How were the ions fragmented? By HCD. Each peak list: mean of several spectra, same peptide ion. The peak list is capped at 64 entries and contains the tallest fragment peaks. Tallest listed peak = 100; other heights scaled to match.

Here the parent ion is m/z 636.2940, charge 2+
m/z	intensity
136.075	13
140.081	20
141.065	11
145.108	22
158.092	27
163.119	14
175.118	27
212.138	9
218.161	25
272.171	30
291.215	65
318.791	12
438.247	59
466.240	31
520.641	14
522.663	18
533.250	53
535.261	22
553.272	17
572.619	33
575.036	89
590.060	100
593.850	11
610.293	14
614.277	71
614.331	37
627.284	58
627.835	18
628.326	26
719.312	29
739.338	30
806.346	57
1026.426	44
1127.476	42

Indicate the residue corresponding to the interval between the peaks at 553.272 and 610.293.
That is a gap of 57.021, so it matches glycine (G) (residue mass 57.021).

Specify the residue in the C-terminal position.
R, arginine.

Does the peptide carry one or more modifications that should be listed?
Yes - an iTRAQ 4-plex tag on the N-terminus and carbamidomethylation on C7.

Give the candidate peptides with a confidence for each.
(+144.10)-TGYSGEC(+57.02)TPR [near certain]

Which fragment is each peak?
438.247 is a3; 627.284 is precursor-18(2+); 806.346 is y7; 533.250 is y4; 1026.426 is y9; 466.240 is b3; 272.171 is y2; 739.338 is b6; 719.312 is y6; 175.118 is y1; 158.092 is y1-17; 218.161 is a1; 145.108 is tag ion; 535.261 is b4-18; 553.272 is b4; 610.293 is b5; 136.075 is imm(Y)